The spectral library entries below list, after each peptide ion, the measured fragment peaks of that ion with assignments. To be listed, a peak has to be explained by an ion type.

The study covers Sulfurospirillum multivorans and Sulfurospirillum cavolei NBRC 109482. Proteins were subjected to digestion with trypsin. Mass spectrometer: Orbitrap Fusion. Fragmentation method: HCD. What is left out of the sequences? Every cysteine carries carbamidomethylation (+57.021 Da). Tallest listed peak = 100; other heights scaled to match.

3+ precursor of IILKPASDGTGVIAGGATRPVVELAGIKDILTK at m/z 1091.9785
129.102 | 35% [y1-H2O]; 147.113 | 2% [y1]; 199.180 | 11% [a2]; 227.175 | 36% [b2]; 242.186 | 42% [int. LK]
248.161 | 2% [y2]; 340.259 | 18% [b3]; 361.244 | 3% [y3]; 468.355 | 6% [b4]; 470.297 | 2% [int. IKDI]
474.329 | 6% [y4]; 565.407 | 2% [b5]; 589.357 | 3% [y5]; 636.444 | 2% [b6]; 717.451 | 2% [y6]
838.505 | 3% [b8]; 890.010 | 2% [b19²⁺]; 969.574 | 2% [y19²⁺]; 978.893 | 15% [y30³⁺]; 1005.094 | 2% [y20²⁺]
1016.588 | 6% [y31³⁺]; 1016.922 | 16% [y31³⁺ M+1]; 1054.282 | 2% [y32³⁺]; 1061.630 | 2% [y21²⁺]; 1085.974 | 7% [prec-H2O³⁺]
1139.682 | 2% [y23²⁺]; 1218.715 | 13% [y25²⁺]; 1222.698 | 2% [b26²⁺]; 1276.229 | 3% [y26²⁺]; 1279.243 | 3% [b27²⁺]
1319.746 | 5% [y27²⁺]; 1355.261 | 4% [y28²⁺]; 1394.786 | 6% [y29-H2O²⁺]; 1400.798 | 2% [b29²⁺]; 1401.303 | 4% [b29²⁺ M+1]
1403.788 | 100% [y29²⁺]; 1467.835 | 4% [y30²⁺]; 1524.376 | 4% [y31²⁺]
Certainty: 99%

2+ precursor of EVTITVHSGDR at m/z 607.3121
110.071 | 4% [imm(H)]; 175.119 | 17% [y1]; 187.144 | 14% [int. TI-CO]; 197.129 | 5% [int. TI-H2O]; 201.123 | 53% [a2]
211.108 | 8% [b2-H2O]; 215.139 | 10% [int. TI]; 229.118 | 21% [b2]; 286.132 | 9% [y5²⁺]; 298.176 | 6% [int. TIT-H2O]
312.155 | 33% [b3-H2O]; 316.187 | 4% [int. TIT]; 330.166 | 23% [b3]; 347.167 | 6% [y3]; 386.191 | 16% [y7²⁺]
425.240 | 9% [b4-H2O]; 434.200 | 21% [y4]; 442.733 | 11% [y8²⁺]; 484.252 | 5% [y9-H2O²⁺]; 493.257 | 28% [y9²⁺]
526.288 | 10% [b5-H2O]; 542.792 | 5% [y10²⁺]; 571.259 | 59% [y5]; 598.308 | 21% [prec-H2O²⁺]; 670.328 | 37% [y6]
771.375 | 100% [y7]; 884.460 | 30% [y8]; 985.507 | 55% [y9]
Certainty: 99%

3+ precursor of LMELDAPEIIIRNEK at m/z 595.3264
129.102 | 13% [y1-H2O]; 130.086 | 5% [y1-NH3]; 147.113 | 10% [y1]; 199.108 | 5% [int. PE-CO]; 199.181 | 10% [int. II-CO]
201.124 | 4% [int. LD-CO]; 215.139 | 19% [int. EL-CO]; 217.137 | 100% [a2]; 225.124 | 11% [int. EL-H2O]; 227.103 | 18% [int. PE]
227.176 | 5% [int. II]; 229.118 | 8% [int. LD]; 233.096 | 7% [int. ME-CO]; 243.134 | 7% [int. EL]; 245.132 | 31% [b2]
261.091 | 17% [int. ME]; 298.140 | 3% [int. APE]; 300.156 | 4% [int. LDA]; 340.151 | 25% [int. ELD-H2O]; 340.187 | 8% [int. PEI]
358.161 | 15% [int. ELD]; 374.175 | 16% [b3]; 390.199 | 3% [y3]; 429.198 | 4% [int. ELDA]; 443.280 | 4% [y7²⁺]
453.271 | 3% [int. PEII]; 489.202 | 3% [int. MELD]; 546.300 | 14% [y4]; 547.814 | 3% [y9-NH3²⁺]; 556.328 | 73% [y9²⁺]
591.847 | 38% [y10²⁺]; 649.361 | 29% [y11²⁺]; 659.385 | 19% [y5]; 705.903 | 26% [y12²⁺]; 761.419 | 15% [y13-H2O²⁺]
770.424 | 40% [y13²⁺]; 772.469 | 28% [y6]; 835.945 | 12% [y14²⁺]; 885.553 | 19% [y7]; 1014.597 | 12% [y8]
1094.625 | 4% [y9-NH3]; 1111.649 | 65% [y9]; 1182.686 | 9% [y10]; 1297.714 | 10% [y11]
Certainty: 99%